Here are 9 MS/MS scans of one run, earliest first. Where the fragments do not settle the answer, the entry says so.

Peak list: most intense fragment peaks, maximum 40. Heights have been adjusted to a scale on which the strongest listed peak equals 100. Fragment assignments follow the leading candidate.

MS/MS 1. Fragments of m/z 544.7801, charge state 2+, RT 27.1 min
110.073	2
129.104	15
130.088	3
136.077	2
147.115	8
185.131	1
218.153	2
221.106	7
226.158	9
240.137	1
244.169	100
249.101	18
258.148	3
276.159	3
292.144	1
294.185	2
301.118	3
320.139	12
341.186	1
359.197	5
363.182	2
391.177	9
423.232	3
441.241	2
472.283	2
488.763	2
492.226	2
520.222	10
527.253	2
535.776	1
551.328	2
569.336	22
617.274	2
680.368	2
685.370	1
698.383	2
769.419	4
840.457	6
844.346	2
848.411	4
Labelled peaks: nothing assigned
Sequence: none found
Measured neutral mass: 1087.546 Da

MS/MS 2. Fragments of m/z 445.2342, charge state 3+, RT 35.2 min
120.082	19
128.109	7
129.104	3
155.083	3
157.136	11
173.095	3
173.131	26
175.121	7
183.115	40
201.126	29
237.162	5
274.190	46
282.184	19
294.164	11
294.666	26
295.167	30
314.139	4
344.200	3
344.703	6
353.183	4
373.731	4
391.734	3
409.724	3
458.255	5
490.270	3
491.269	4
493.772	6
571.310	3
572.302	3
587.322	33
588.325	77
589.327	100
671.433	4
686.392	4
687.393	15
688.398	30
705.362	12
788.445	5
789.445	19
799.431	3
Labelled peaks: nothing assigned
Sequence: no peptide assigned
Measured neutral mass: 1332.681 Da

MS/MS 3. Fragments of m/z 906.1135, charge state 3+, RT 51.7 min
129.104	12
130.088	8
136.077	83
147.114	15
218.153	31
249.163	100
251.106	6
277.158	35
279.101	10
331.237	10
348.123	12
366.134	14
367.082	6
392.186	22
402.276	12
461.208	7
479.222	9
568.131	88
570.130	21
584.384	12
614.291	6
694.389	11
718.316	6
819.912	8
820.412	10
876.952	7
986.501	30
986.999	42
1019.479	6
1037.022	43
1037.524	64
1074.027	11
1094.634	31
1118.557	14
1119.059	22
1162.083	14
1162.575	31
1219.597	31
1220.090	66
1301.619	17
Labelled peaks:
249.163: a2+
136.077: immonium Y
1220.090: y21++ isotope
1037.524: y18++ isotope
1037.022: y18++
986.999: y17++ isotope
277.158: b2+
218.153: y2+
1219.597: y21++
986.501: y17++
392.186: b3+
1119.059: y19++ isotope
147.114: y1+
366.134: internal YDS
1118.557: y19++
129.104: y1-H2O+
348.123: internal YDS-H2O
402.276: y4+
694.389: y6+
820.412: y14++ isotope
279.101: internal YD
331.237: y3+
479.222: b4+
819.912: y14++
130.088: y1-NH3+
461.208: b4-H2O+
251.106: internal SY
Sequence: IYDSYTYGLNSETERLDYEAIAK isolated at M+2, probability 0.98
Mods: none
Measured neutral mass: 2715.319 Da (M+2 peak)
Order not shown by the fragments: I1-Y2, Y7-L9, N10-D17, Y18-E19

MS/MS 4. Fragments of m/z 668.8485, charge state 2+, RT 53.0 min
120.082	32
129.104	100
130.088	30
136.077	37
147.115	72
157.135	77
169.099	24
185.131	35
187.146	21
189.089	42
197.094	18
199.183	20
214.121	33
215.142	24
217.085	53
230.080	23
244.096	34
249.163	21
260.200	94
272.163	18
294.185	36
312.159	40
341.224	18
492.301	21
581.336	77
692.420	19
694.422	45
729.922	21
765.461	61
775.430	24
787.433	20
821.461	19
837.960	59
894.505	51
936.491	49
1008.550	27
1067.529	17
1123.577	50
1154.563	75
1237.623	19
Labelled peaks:
129.104: y1-H2O+
581.336: y5+
147.115: y1+
765.461: y7+
894.505: y8+
1123.577: y10+
694.422: y6+
294.185: y2+
214.121: b2+
120.082: immonium F
130.088: y1-NH3+
1008.550: y9+
1237.623: y11+
197.094: b2-NH3+
272.163: internal AIS
Sequence: VNN(deam)NEAISSLFK, probability 0.95
Mods: deamidation on N3
Measured neutral mass: 1335.682 Da
Order not shown by the fragments: S8-L10

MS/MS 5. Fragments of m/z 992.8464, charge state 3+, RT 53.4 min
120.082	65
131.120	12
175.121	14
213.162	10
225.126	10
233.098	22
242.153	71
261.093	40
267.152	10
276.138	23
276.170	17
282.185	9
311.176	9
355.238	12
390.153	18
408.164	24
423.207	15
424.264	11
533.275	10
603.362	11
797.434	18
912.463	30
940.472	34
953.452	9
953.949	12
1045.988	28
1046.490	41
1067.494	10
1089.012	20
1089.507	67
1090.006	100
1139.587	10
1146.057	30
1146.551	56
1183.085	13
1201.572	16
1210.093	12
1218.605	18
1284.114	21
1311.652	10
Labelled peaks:
242.153: b2+
1146.551: y21-NH3++ isotope
912.463: y8+
1146.057: y21-NH3++
797.434: y7+
175.121: y1+
225.126: b2-NH3+
1139.587: y10+
Sequence: LQVSVAAGEDLPVTQDDVQVN(deam)GHSIEVR, probability 0.60
Measured neutral mass: 2975.517 Da

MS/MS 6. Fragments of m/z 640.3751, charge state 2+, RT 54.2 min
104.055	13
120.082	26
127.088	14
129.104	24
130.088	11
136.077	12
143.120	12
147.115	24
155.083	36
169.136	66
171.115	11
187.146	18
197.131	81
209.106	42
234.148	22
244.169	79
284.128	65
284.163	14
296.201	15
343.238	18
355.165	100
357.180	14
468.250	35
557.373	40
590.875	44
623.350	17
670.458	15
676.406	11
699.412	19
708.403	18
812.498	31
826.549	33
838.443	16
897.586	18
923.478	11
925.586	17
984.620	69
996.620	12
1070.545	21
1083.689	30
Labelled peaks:
355.165: b4+
197.131: internal VP
244.169: y2+
169.136: internal VP-CO
284.128: b3+
155.083: b2+
468.250: b5+
812.498: y7+
147.115: y1+
129.104: y1-H2O+
699.412: y6+
343.238: y3+
925.586: y8+
838.443: b8+
296.201: internal VVP
357.180: internal QEV
127.088: a2+
996.620: y9+
130.088: y1-NH3+
Sequence: (+26)-AGEALLQEVVPK, probability 0.85
Mods: an acetaldehyde adduct on the N-terminus
Measured neutral mass: 1278.736 Da
Order not shown by the fragments: A1-G2, Q7-E8

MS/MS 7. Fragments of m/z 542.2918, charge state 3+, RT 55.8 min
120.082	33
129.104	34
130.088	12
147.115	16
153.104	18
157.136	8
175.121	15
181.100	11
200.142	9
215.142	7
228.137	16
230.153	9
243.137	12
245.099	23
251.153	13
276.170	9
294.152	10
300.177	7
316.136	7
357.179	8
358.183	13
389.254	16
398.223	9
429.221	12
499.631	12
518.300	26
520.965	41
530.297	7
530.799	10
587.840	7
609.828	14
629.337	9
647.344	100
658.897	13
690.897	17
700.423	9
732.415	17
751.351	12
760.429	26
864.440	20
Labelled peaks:
647.344: y5+
120.082: immonium F
760.429: y6+
518.300: y4+
864.440: b7+
389.254: y3+
228.137: internal NL
175.121: y1+
609.828: y10-NH3++
751.351: b6+
243.137: internal IE
629.337: y5-H2O+
276.170: y2+
200.142: internal NL-CO
215.142: internal IT
Sequence: MKETFNLIEEITR isolated at M+1, probability 0.99
Mods: none
Measured neutral mass: 1623.854 Da (M+1 peak)
Order not shown by the fragments: M1-N6

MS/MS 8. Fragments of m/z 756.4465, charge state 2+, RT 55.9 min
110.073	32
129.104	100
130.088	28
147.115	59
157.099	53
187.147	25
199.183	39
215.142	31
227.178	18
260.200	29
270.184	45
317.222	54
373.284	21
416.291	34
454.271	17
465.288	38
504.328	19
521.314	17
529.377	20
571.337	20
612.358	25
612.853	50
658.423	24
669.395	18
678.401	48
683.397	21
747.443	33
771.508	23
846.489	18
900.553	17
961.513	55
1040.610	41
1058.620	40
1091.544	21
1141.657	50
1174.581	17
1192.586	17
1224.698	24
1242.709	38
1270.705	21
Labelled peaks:
129.104: a2+
147.115: y1+
317.222: y3+
157.099: b2+
1141.657: y11+
612.853: y12-H2O++
678.401: y13++
270.184: b3+
1040.610: y10+
1242.709: y12+
416.291: y4+
747.443: p-H2O++
215.142: internal LT
260.200: y2+
130.088: y1-NH3+
187.147: internal LT-CO
1224.698: y12-H2O+
658.423: y6+
771.508: y7+
571.337: y11++
529.377: y5+
669.395: y13-H2O++
900.553: y8+
454.271: b5-H2O+
Sequence: GVLTTGT(-h2o)EIEIVGLK, probability 0.55; GVLTT(-h2o)GTEIEIVGLK, probability 0.30
Same sequence; the site is what is uncertain.
Measured neutral mass: 1510.878 Da

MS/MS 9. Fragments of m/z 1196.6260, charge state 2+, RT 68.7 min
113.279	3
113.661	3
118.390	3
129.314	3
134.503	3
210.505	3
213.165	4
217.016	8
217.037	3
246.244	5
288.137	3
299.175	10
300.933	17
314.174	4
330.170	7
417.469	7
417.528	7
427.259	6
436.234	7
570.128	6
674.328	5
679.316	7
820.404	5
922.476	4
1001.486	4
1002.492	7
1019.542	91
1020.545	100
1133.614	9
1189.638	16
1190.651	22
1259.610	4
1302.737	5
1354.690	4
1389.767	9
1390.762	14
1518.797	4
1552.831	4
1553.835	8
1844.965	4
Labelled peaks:
1020.545: y9+ isotope
1019.542: y9+
1190.651: y11+ isotope
1189.638: y11+
1390.762: y13+ isotope
299.175: b3+
1389.767: y13+
1553.835: y14+ isotope
1002.492: b9+ isotope
436.234: y4+
1302.737: y12+
820.404: b8-H2O+
674.328: b7-NH3+
1552.831: y14+
1001.486: b9+
922.476: y8+
1354.690: b13-NH3+
Sequence: AINFTGSFYSIGIPPEFIGFGR isolated at M+2, probability 0.90
Mods: none
Measured neutral mass: 2391.237 Da (M+2 peak)
Order not shown by the fragments: A1-N3, F4-F8, G12-I13, P15-I18, G19-R22

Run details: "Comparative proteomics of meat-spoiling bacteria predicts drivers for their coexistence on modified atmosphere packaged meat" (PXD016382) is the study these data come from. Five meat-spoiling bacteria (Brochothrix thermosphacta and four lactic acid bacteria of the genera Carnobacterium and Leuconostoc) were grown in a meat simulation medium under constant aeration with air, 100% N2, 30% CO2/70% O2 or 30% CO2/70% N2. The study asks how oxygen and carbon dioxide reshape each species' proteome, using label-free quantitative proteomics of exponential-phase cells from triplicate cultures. Proteolysis was carried out with trypsin. Instrument and fragmentation method: Q Exactive HF-X, HCD.